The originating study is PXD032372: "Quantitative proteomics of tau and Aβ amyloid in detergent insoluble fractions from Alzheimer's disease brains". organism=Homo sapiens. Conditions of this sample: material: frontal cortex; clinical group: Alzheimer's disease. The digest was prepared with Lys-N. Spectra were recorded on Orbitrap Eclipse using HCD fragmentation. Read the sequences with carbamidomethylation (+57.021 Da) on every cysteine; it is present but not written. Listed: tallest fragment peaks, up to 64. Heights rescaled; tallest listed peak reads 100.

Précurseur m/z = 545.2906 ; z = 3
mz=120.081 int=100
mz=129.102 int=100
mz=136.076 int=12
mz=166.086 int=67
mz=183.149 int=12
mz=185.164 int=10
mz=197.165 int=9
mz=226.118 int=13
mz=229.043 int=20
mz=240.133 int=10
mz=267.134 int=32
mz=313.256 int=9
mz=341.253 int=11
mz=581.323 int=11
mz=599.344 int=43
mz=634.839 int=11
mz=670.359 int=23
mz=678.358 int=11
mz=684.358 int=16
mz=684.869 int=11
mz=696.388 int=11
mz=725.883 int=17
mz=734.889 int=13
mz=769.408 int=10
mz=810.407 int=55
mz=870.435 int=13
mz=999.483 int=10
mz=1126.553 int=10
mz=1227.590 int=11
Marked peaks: y1 166.086; y2 267.134; y7 810.407; b3 341.253; b5 599.344; b6 696.388; b11^2 634.839; b12^2 684.358; b13^2 734.889; b5-H2O 581.323; b13-H2O^2 725.883; a3 313.256; int(PQ) 226.118; F immonium 120.081
Rank 1: KIVEEPQSNRSVTF (very strong)
Chemical formula: C71H116N20O24
Calculated mass: 1632.8471 Da
Share of listed intensity explained: 60%
Bond coverage: 7 of 13
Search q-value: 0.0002
Organism: Homo sapiens
Residues whose order the peaks leave open: K1-V3, S8-S11